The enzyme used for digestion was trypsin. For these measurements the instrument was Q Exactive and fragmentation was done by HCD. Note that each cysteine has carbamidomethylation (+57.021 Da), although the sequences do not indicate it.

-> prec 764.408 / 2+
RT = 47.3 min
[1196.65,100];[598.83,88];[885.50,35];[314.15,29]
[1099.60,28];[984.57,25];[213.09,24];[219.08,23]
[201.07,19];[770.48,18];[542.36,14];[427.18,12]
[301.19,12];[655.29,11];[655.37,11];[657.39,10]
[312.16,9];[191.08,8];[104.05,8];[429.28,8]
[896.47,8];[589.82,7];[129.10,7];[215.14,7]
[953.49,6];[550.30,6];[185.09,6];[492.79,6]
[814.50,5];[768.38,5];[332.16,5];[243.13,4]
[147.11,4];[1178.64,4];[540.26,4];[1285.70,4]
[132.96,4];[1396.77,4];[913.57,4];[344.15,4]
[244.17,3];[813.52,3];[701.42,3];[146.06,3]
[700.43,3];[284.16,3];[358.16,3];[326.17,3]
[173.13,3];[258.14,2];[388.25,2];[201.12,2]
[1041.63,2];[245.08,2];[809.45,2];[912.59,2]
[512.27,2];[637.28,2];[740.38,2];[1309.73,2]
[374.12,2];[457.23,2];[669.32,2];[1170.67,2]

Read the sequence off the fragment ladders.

In neutral form, the 2+ precursor at m/z 764.408 has a mass of 1526.801 Da.

y ladder, read from the C-terminal end, beginning with water plus a proton (19.018):
y1 147.11: +128.09 = K
y2 244.17: +97.06 = P
y3 301.19: +57.02 = G
y4 429.28: +128.09 = K
y5 542.36: +113.08 = L/I
y6 657.39: +115.03 = D
y7 770.48: +113.09 = L/I
y8 885.50: +115.02 = D
y9 984.57: +99.07 = V
y10 1099.60: +115.03 = D
y11 1196.65: +97.05 = P
y12 1309.73: +113.08 = L/I
y13 1396.77: +87.04 = S
From the final y ion to the full peptide (MH+): 131.04 = M

b series, reading in from the N-terminus, initial value a proton (1.007):
b2 219.08: +218.07 = a gap that may be A + M(+15.99), or M + S (this step gives no order)
b3 332.16: +113.08 = L/I

Match = MSLPDVDLDLKGPK, mass (calc.) = 1526.801 Da. Caveat: nothing in these steps tells L from I.

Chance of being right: 0.99
Peak assignments: 147.11 -> y1; 244.17 -> y2; 301.19 -> y3; 429.28 -> y4; 542.36 -> y5; 657.39 -> y6; 770.48 -> y7; 885.50 -> y8; 984.57 -> y9; 492.79 -> y9++; 1099.60 -> y10; 550.30 -> y10++; 1196.65 -> y11; 598.83 -> y11++; 1309.73 -> y12; 655.37 -> y12++; 1396.77 -> y13; 219.08 -> b2; 332.16 -> b3; 129.10 -> y1-H2O; 284.16 -> y3-NH3; 1178.64 -> y11-H2O; 589.82 -> y11-H2O++; 201.07 -> b2-H2O; 314.15 -> b3-H2O; 191.08 -> a2; 173.13 -> internal SL-CO; 185.09 -> internal PD-CO; 201.12 -> internal SL; 213.09 -> internal PD; 312.16 -> internal PDV; 326.17 -> internal LPD; 344.15 -> internal DLD; 427.18 -> internal PDVD; 457.23 -> internal DLDL; 540.26 -> internal PDVDL; 655.29 -> internal PDVDLD; 104.05 -> Imm-M